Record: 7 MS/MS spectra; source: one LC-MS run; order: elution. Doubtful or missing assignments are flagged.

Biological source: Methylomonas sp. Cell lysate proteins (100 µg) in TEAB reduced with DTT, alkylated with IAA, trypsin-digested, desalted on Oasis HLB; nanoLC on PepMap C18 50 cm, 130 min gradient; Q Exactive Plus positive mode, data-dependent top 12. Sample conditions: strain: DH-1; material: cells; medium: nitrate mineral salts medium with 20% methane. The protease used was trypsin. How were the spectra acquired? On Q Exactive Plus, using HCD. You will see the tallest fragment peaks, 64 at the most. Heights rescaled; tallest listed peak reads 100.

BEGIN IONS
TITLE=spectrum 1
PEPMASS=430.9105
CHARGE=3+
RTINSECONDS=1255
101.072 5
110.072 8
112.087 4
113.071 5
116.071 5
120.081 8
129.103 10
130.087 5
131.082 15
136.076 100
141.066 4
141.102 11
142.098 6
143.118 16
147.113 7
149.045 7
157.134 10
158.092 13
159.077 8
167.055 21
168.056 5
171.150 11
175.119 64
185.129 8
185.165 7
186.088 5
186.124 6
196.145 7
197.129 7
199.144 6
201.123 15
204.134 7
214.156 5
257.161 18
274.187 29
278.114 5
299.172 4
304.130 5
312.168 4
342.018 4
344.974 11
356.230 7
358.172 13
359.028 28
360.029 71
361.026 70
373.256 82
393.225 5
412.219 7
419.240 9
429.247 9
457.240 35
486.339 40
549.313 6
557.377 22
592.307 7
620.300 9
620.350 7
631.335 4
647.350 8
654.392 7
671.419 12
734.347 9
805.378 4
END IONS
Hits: {"[Carbamidomethyl]-KGDVYNALVVR": "60%", "KGD[Carbamidomethyl]VYNALVVR": "10%"}
The peaks do not settle the modification site.
Assignments, assuming the first:
136.08 → imm(Y)
373.26 → y3+
175.12 → y1+
486.34 → y4+
457.24 → b4+
274.19 → y2+
557.38 → y5+
257.16 → y2-NH3+
358.17 → b3+
158.09 → y1-NH3+
671.42 → y6+
171.15 → int(VV-CO)
157.13 → int(AL-CO)
620.30 → b5+
429.25 → a4+
734.35 → b6+
185.13 → int(AL)
356.23 → y3-NH3+
592.31 → a5+
654.39 → y6-NH3+
199.14 → int(VV)
186.12 → b1+
278.11 → int(YN)
186.09 → int(NA)
113.07 → b2-H2O++
299.17 → int(NAL)
112.09 → imm(R-NH3)
805.38 → b7+

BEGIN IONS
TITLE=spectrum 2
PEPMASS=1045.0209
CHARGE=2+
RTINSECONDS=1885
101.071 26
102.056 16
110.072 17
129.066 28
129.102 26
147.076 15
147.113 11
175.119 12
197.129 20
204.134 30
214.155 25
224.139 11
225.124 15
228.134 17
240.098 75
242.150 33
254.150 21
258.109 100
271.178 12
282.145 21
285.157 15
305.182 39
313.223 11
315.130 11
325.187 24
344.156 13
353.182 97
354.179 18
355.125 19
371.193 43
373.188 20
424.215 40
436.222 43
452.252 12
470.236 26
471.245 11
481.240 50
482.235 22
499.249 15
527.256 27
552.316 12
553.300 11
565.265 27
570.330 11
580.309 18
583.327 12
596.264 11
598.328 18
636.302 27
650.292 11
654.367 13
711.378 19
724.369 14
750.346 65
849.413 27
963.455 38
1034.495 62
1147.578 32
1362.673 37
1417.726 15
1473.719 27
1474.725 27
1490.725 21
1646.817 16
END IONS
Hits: {"EQLAGVQSQIANVNAEMTGK via the M+1 peak": "99%"}
Share of listed intensity explained: 68%
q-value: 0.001
Assignments:
258.11 → b2+
353.18 → b3-H2O+
240.10 → b2-H2O+
750.35 → y7+
1034.50 → y10+
481.24 → b5-H2O+
371.19 → b3+
436.22 → y4+
424.22 → b4-H2O+
305.18 → y3+
963.46 → y9+
1362.67 → y13+
242.15 → int(QL)
1147.58 → y11+
204.13 → y2+
129.07 → int(AG)
849.41 → y8+
565.27 → y5+
636.30 → y6+
101.07 → imm(Q)
129.10 → y1-H2O+
214.16 → int(QL-CO)
1490.73 → y14+
580.31 → b6-H2O+
228.13 → int(VQ)
1646.82 → y16+
102.06 → a1+
285.16 → int(GVQ)
499.25 → b5+
344.16 → int(QSQ)
315.13 → int(NAE)
147.11 → y1+

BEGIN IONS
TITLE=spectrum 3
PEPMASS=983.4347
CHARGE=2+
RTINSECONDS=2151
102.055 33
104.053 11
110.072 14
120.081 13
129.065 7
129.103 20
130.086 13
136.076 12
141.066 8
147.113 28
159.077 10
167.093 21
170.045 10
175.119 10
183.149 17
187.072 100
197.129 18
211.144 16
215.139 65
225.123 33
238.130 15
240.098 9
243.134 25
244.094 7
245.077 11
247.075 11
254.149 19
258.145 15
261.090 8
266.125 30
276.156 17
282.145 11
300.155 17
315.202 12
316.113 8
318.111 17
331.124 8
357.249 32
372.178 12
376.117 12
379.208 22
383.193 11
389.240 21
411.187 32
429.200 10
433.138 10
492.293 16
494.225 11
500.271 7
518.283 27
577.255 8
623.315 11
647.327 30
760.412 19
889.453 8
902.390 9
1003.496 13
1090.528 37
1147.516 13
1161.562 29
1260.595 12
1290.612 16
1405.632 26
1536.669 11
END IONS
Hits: {"ELGEMDEASNEIEELEK via the M+1 peak": "99%"}
Share of listed intensity explained: 68%
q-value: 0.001
Assignments:
187.07 → int(GE)
215.14 → a2+
1090.53 → y9+
225.12 → b2-H2O+
102.06 → a1+
411.19 → b4-H2O+
647.33 → y5+
1161.56 → y10+
147.11 → y1+
518.28 → y4+
1405.63 → y12+
243.13 → b2+
389.24 → y3+
129.10 → y1-H2O+
760.41 → y6+
300.16 → b3+
276.16 → y2+
318.11 → int(GEM)
1290.61 → y11+
258.15 → y2-H2O+
130.09 → y1-NH3+
1003.50 → y8+
376.12 → int(EMD)
372.18 → int(EIE)
247.08 → int(MD)
282.15 → b3-H2O+
1536.67 → y13+
104.05 → imm(M)
245.08 → int(DE)
159.08 → int(AS)
429.20 → b4+
433.14 → int(GEMD)
141.07 → int(AS-H2O)
331.12 → int(SNE)
889.45 → y7+
316.11 → int(DEA)
261.09 → int(EM)
500.27 → y4-H2O+
244.09 → int(NE)

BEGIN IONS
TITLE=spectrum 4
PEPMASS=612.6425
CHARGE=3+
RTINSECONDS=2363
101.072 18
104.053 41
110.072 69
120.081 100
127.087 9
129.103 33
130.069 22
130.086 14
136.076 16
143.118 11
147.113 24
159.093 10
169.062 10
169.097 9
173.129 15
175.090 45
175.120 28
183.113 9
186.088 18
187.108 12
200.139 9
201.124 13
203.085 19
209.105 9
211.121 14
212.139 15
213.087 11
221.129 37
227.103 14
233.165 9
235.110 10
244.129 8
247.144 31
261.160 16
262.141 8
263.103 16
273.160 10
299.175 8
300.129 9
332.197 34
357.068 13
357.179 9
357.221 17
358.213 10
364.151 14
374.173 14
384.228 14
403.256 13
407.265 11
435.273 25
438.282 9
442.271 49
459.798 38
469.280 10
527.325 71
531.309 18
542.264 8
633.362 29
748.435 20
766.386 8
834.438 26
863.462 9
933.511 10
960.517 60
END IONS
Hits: {"GQNLEFDVVSNPEFLK": "99%"}
Error: -2.4 ppm
Share of listed intensity explained: 24%
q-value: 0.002
Assignments:
120.08 → imm(F)
129.10 → y1-H2O+
633.36 → y5+
834.44 → y7+
147.11 → y1+
101.07 → imm(Q)
186.09 → b2+
130.09 → y1-NH3+
407.27 → y3+
933.51 → y8+
169.06 → b2-NH3+
300.13 → b3+
542.26 → b5+

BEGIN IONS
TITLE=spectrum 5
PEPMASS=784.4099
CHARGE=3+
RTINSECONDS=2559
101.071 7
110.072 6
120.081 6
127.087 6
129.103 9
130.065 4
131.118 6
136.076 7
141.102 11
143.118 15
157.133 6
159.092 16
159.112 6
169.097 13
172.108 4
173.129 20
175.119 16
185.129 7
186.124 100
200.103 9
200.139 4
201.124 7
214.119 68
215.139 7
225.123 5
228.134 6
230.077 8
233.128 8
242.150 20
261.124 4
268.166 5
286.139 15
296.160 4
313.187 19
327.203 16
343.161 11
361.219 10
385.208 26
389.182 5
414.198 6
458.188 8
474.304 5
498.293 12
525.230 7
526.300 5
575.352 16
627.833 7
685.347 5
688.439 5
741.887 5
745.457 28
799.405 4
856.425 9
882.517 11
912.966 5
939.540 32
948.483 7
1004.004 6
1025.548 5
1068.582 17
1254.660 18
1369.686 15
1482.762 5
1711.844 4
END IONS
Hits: {"NVIQAINDLDWEGHGITLSVR via the M+1 peak": "99%"}
Share of listed intensity explained: 76%
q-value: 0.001
Assignments:
186.12 → a2+
214.12 → b2+
939.54 → y9+
745.46 → y7+
173.13 → int(LS-CO)
242.15 → int(IQ)
313.19 → int(IQA)
1254.66 → y11+
1068.58 → y10+
327.20 → b3+
175.12 → y1+
575.35 → y5+
159.09 → imm(W)
1369.69 → y12+
882.52 → y8+
343.16 → int(IND)
361.22 → y3+
200.10 → int(QA)
856.43 → y15++
230.08 → int(ND)
458.19 → int(NDLD)
101.07 → imm(Q)
201.12 → int(LS)
948.48 → y17++
215.14 → int(IT)
627.83 → y11++
185.13 → int(AI)
1004.00 → y18-NH3++
110.07 → imm(H)
414.20 → int(AIND)
157.13 → int(AI-CO)
228.13 → int(IN)
912.97 → y16++
685.35 → y12++
688.44 → y6+
526.30 → b5+
741.89 → y13++
474.30 → y4+
1482.76 → y13+
172.11 → y3-H2O++
1711.84 → y15+
799.41 → y14++
200.14 → int(IN-CO)

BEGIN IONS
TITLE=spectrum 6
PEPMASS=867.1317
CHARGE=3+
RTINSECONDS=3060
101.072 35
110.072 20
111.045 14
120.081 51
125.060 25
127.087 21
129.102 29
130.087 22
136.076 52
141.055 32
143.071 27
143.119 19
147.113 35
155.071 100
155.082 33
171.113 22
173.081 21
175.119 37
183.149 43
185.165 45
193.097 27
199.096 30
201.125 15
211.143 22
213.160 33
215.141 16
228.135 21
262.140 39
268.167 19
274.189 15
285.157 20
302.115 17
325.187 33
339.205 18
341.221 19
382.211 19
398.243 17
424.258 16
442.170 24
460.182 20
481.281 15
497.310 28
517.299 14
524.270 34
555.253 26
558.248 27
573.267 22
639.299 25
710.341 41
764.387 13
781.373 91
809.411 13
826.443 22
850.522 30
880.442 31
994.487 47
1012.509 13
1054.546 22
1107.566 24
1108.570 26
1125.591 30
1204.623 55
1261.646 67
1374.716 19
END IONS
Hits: {"IVQGVNNTLDAVIGPLNVAADYVDK via the M+1 peak": "99%"}
Share of listed intensity explained: 65%
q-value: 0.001
Assignments:
781.37 → y7+
1261.65 → y12+
1204.62 → y11+
136.08 → imm(Y)
994.49 → y9+
185.17 → a2+
183.15 → int(PL-CO)
710.34 → y6+
262.14 → y2+
147.11 → y1+
101.07 → imm(Q)
524.27 → y4+
155.08 → int(GP)
325.19 → int(PLN)
213.16 → b2+
880.44 → y8+
1125.59 → b11+
129.10 → y1-H2O+
497.31 → b5+
1108.57 → b11-NH3+
639.30 → y5+
1107.57 → y10+
1054.55 → b10+
130.09 → y1-NH3+
211.14 → int(PL)
826.44 → b8+
171.11 → int(AV)
228.14 → int(VQ)
127.09 → int(GP-CO)
285.16 → int(VQG)
382.21 → int(GPLN)
143.12 → int(AV-CO)
268.17 → int(IGP)
341.22 → b3+
1374.72 → y13+
398.24 → b4+
215.14 → int(TL)
424.26 → int(PLNV)
809.41 → b8-NH3+

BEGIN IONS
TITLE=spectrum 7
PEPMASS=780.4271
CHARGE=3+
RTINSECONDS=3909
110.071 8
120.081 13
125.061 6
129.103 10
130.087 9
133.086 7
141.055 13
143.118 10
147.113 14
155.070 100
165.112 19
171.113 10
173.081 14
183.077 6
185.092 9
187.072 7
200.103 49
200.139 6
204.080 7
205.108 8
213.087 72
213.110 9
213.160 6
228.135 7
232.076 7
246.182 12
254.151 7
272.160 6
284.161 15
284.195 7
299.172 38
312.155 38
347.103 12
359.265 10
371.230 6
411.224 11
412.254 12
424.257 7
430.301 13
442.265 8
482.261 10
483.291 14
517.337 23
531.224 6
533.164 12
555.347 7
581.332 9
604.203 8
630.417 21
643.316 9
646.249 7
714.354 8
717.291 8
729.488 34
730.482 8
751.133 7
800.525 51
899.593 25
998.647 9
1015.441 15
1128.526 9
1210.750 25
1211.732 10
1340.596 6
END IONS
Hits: {"AQVLAC[Carbamidomethyl]ADADLPDVVAVLSALVK via the M+1 peak": "99%"}
Share of listed intensity explained: 69%
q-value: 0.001
Assignments:
213.09 → int(PD)
800.53 → y8+
200.10 → b2+
312.16 → int(PDV)
299.17 → b3+
729.49 → y7+
1210.75 → y12+
899.59 → y9+
517.34 → y5+
630.42 → y6+
1015.44 → b10+
483.29 → b5+
147.11 → y1+
430.30 → y4+
246.18 → y2+
347.10 → int(C[Carbamidomethyl]AD)
412.25 → b4+
411.22 → int(PDVV)
482.26 → int(PDVVA)
129.10 → y1-H2O+
143.12 → int(VA-CO)
359.27 → y3+
171.11 → int(VA)
1128.53 → b11+
130.09 → y1-NH3+
998.65 → y10+
581.33 → int(PDVVAV)
643.32 → b6+
185.09 → int(PD-CO)
714.35 → b7+
187.07 → int(AD)
254.15 → int(LSA-H2O)
284.20 → int(VLA)
232.08 → int(AC[Carbamidomethyl])
228.14 → int(QV)
204.08 → int(AC[Carbamidomethyl]-CO)
200.14 → int(QV-CO)
213.16 → int(VL)
272.16 → int(LSA)
1340.60 → b13+
371.23 → int(AVLS)
183.08 → b2-NH3+